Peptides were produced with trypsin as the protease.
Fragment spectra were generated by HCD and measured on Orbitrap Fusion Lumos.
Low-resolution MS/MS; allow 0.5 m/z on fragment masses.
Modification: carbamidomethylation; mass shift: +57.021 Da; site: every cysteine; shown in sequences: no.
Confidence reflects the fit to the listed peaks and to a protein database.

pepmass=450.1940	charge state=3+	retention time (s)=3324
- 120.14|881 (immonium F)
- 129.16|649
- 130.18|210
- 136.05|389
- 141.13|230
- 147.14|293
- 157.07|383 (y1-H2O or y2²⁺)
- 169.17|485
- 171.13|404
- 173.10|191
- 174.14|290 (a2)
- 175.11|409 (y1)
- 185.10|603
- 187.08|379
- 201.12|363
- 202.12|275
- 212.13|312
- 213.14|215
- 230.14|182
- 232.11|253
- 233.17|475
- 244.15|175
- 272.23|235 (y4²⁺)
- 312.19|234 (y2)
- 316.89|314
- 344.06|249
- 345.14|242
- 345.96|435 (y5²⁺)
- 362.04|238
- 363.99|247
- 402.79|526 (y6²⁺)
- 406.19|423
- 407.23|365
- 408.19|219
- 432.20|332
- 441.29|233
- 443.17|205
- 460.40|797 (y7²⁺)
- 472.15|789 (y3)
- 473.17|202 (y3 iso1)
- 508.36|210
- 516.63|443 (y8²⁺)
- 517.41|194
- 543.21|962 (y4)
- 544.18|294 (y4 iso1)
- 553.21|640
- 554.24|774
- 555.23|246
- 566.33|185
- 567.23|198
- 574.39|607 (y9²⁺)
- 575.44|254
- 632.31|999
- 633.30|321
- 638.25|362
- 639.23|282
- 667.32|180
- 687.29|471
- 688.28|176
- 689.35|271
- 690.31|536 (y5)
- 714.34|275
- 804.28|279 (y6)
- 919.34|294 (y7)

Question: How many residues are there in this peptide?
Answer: 11 amino acid residues.

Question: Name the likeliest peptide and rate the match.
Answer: NSDLDNFACHR
Posterior probability: 0.99

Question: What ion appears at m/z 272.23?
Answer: m/z: 272.23 | Ion: y4²⁺ | Description: the last 4 residues (ACHR), charge 2+

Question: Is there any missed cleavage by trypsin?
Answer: No missed sites.

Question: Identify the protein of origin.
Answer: F-box/WD repeat-containing protein 8 (Fbxw8, Q8BIA4), residues 540 to 550.